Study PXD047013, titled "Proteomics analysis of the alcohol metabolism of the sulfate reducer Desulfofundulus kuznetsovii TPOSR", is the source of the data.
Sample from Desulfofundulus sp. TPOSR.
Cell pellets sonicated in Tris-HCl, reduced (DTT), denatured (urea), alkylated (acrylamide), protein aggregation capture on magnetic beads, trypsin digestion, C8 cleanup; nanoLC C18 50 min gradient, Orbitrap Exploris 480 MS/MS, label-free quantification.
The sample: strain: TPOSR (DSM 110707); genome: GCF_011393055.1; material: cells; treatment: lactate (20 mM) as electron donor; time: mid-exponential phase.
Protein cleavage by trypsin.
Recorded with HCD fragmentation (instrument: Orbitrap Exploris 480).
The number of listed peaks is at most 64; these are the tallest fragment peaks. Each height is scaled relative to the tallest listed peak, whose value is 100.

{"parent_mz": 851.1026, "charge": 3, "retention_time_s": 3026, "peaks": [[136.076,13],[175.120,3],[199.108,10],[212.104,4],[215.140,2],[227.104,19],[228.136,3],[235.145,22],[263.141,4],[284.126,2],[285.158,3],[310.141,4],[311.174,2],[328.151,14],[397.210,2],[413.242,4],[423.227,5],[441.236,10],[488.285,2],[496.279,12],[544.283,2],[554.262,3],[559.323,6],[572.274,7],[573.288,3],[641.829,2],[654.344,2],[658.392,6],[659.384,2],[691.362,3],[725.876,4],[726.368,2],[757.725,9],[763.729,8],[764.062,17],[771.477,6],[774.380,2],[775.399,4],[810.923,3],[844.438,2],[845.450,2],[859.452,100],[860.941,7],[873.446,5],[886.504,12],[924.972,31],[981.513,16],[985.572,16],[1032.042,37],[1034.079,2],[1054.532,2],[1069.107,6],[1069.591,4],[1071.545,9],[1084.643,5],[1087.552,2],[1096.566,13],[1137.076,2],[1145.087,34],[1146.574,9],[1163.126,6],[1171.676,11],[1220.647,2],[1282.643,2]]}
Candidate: YVPETLMPALEELTAAYQEARR (90%)
Modified residues: none
Monoisotopic mass: 2550.2788 Da
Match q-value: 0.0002
From protein: Tryptophan synthase beta chain (trpB, A0A1M6HGP1)
Location: 17-38
Order not fixed by the main ion series: Y1-V2, L10-E11, E12-R21
Peak labels:
859.452 → y15 2+
1032.042 → y18 2+
1145.087 → y20 2+
924.972 → y16 2+
235.145 → a2
227.104 → PE internal
764.062 → y20 3+ isotope
981.513 → y17 2+
328.151 → PET internal
1096.566 → y19 2+
136.076 → Y immonium
441.236 → PETL internal
199.108 → PE-CO internal
763.729 → y20 3+
572.274 → b5-H2O
263.141 → b2
310.141 → PET-H2O internal
775.399 → y13 2+
175.120 → y1
810.923 → y14 2+
1087.552 → y19-H2O 2+
215.140 → TL internal
654.344 → y11 2+